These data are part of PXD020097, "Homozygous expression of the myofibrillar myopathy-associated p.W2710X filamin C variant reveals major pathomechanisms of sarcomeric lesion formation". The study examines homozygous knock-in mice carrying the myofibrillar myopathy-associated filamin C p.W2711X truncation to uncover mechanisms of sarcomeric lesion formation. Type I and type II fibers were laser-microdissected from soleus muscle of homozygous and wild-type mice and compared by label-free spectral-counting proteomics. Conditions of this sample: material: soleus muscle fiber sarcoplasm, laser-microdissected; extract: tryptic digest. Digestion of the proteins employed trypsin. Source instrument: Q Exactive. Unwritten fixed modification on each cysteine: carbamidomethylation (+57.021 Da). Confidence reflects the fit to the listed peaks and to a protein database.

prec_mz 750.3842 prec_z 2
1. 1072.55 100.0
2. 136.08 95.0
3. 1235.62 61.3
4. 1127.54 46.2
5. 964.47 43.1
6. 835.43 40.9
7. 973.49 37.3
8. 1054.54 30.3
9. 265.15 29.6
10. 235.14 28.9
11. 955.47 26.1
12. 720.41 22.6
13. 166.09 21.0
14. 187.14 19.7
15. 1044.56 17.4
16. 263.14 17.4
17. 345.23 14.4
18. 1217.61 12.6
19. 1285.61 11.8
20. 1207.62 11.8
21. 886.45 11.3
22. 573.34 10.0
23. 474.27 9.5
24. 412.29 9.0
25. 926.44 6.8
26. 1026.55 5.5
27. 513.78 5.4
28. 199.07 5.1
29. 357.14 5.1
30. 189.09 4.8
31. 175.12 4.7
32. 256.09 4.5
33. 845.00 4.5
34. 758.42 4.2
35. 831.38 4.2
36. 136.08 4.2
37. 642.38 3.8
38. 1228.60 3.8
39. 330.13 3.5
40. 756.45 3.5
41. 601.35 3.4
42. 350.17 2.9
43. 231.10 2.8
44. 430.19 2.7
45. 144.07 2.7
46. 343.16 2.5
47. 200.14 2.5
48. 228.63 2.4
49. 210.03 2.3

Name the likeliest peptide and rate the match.
KLGLTEEDSVYVF
Conf.: 0.99

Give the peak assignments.
1072.55  b10
136.08  imm Y
1235.62  b11
973.49  b9
1054.54  b10-H2O
265.15  y2
235.14  VY-CO internal
955.47  b9-H2O
166.09  y1
1044.56  a10
263.14  VY internal
1217.61  b11-H2O
1207.62  a11
886.45  b8
412.29  b4
642.38  b6
350.17  SVY internal
231.10  TE internal

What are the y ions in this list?
y1 and y2.

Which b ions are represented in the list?
b4, b6, b8, b9, b10 and b11.

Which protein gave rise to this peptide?
Calsequestrin-1 (Casq1, O09165), residues 120 to 132.

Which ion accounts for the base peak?
Ion b10 is the peak at m/z 1072.55: the first 10 residues (KLGLTEEDSV), charge 1+.